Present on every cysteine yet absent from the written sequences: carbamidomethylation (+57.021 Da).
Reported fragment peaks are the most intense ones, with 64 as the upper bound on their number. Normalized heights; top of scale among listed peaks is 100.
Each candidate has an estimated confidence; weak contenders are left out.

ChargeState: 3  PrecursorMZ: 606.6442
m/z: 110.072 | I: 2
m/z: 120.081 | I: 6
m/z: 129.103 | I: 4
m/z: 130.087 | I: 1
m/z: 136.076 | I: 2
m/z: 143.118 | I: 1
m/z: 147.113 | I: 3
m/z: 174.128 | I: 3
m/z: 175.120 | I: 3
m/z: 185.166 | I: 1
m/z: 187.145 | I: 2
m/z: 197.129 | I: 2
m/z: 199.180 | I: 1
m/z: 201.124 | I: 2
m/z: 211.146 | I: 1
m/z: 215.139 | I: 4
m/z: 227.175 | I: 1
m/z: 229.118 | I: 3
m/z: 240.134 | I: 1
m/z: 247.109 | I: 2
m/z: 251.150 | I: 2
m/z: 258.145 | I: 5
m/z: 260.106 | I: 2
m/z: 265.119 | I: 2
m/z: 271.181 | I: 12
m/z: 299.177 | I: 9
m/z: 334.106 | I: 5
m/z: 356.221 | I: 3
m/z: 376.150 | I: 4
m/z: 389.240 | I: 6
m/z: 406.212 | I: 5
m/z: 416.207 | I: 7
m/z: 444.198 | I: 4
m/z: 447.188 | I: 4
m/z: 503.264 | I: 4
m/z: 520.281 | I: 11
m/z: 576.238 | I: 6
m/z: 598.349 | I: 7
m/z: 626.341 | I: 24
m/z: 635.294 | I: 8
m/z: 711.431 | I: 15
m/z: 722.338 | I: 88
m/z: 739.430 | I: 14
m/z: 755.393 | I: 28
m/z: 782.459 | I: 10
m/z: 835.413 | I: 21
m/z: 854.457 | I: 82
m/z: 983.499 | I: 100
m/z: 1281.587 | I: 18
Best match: VCRPLLDEISDMLEK 99%
Molecular formula: C77H132N20O26S2 | Theoretical neutral mass: 1816.9063 Da | Precursor mass error: +2.5 ppm | Explained intensity: 74% | Bonds covered: 10 of 14 | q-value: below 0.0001 | Source protein: Glycolipid transfer protein GLTP (BN1205_053620, B9PYZ6) | Neutral mass: 1816.911 Da
Annotation: y1-H2O (129.103), y1-NH3 (130.087), y1 (147.113), internal LL-CO (199.180), internal IS (201.124), internal PL (211.146), internal LL (227.175), internal LD (229.118), y2-H2O (258.145), b2 (260.106), internal SDM (334.106), y3 (389.240), b3 (416.207), internal ISDM (447.188), y4 (520.281), a5 (598.349), b5 (626.341), a6 (711.431), y6 (722.338), b6 (739.430), y7 (835.413), b7 (854.457), b8 (983.499)

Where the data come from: Species listed for the study: Homo sapiens and Toxoplasma gondii RH. Sample details: strain: RH AP2XII-1 mAID / AP2XI-2 mAID; material: infected human foreskin fibroblast cells; genotype: AP2XII-1 and AP2XI-2 conditional double knockdown (auxin-inducible degron); treatment: indole-3-acetic acid (AP2 depletion); time: 48 h; medium: DMEM with 10% fetal bovine serum. Enzyme used for proteolysis: trypsin. Instrument for these spectra: Q Exactive HF.